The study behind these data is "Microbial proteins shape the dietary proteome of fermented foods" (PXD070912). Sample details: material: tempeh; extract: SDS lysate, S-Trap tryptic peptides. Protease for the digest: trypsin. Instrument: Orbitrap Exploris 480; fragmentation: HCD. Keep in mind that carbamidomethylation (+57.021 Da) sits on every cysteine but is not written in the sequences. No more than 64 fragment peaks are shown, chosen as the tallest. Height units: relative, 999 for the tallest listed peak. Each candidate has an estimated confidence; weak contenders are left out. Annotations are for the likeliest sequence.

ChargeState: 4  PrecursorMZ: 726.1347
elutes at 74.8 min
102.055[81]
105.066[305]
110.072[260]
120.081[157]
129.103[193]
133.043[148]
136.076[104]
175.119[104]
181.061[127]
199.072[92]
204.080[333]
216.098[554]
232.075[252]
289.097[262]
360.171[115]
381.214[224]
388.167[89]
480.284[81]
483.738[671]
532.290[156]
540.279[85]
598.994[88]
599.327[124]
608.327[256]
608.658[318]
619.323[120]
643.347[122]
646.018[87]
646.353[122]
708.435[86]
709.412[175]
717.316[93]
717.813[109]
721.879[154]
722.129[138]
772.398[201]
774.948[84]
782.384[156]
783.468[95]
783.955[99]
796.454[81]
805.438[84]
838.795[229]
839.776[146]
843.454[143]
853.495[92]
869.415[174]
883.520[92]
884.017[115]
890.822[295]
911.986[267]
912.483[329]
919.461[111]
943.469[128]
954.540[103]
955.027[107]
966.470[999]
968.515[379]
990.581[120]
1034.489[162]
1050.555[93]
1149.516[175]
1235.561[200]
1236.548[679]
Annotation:
  110.072 imm H
  133.043 a(1)
  136.076 imm Y
  175.119 y(1)
  204.080 a(2)
  232.075 b(2)
  289.097 b(3)
  360.171 a(4)
  388.167 b(4)
  483.738 y(8)++
  532.290 y(4)
  540.279 y(9)++
  608.327 b(17)+++
  608.658 b(17)+++ isotope
  619.323 y(5)
  646.018 b(18)+++
  646.353 b(18)+++ isotope
  721.879 precursor-NH3++++
  722.129 precursor-NH3++++ isotope
  782.384 y(6)
  838.795 y(22)+++
  843.454 b(16)++
  869.415 y(7)
  890.822 y(24)+++
  911.986 b(17)++
  912.483 b(17)++ isotope
  966.470 y(8)
  968.515 b(18)++
Putative peptide: CAGVTVSKLTLNRN(deam)GLHLPSYSPYPR - 65%; alternatively CAGVTVSKLTLN(deam)RNGLHLPSYSPYPR - 10%
The peaks do not settle the modification site.
Observed mass: 2900.510 Da